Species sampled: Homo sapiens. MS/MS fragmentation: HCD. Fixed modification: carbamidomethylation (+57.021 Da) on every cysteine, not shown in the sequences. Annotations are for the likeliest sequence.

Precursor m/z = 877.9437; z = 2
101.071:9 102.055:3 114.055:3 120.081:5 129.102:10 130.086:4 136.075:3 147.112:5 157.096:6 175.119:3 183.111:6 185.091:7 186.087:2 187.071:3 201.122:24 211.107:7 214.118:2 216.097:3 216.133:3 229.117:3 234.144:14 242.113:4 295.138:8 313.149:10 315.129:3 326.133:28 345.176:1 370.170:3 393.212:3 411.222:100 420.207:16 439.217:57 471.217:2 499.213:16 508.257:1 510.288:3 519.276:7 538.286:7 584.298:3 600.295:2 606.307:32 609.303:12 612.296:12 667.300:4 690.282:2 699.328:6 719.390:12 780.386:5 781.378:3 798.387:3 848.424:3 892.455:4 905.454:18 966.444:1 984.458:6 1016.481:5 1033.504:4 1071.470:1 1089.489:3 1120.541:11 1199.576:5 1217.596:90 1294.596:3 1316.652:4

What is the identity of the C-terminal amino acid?
Lysine (K).

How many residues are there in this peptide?
A total of 17 residues.

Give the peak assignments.
a(4): 411.222
y(12): 1217.596
b(4): 439.217
y(6): 606.307
b(3): 326.133
int(IS): 201.122
y(9): 905.454
int(PSQGE): 499.213
y(4): 420.207
y(2): 234.144
y(7): 719.390
y(12)++: 609.303
int(PSQGEI): 612.296
y(11): 1120.541
y(1)-H2O: 129.102
int(PSQ): 313.149
imm. Q: 101.071
int(PSQ-H2O): 295.138
b(2): 211.107
y(5): 519.276
int(PS): 185.091
b(5): 538.286
a(2): 183.111
int(VG): 157.096
y(1): 147.112
y(10)-NH3: 1016.481
y(12)-H2O: 1199.576
y(10): 1033.504
y(13): 1316.652
y(1)-NH3: 130.086
a(5): 510.288
int(GE): 187.071
y(2)-H2O: 216.133
int(QGE): 315.129
int(PSQG): 370.170
int(DI): 229.117
imm. E: 102.055
int(SQ): 216.097
int(QG): 186.087
y(12)-H2O++: 600.295
y(10)-H2O++: 508.257
y(3)-H2O: 345.176

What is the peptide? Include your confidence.
(pyro)-QVDIVPSQGEISVGESK
Conf.: firm, 99%
Other candidates: none in contention

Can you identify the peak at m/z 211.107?
The peak at m/z 211.107 is b(2): the first 2 residues (QV), charge 1+.

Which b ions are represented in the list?
b2, b3, b4 and b5.

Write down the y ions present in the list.
y1, y2, y4, y5, y6, y7, y9, y10, y11, y12 and y13.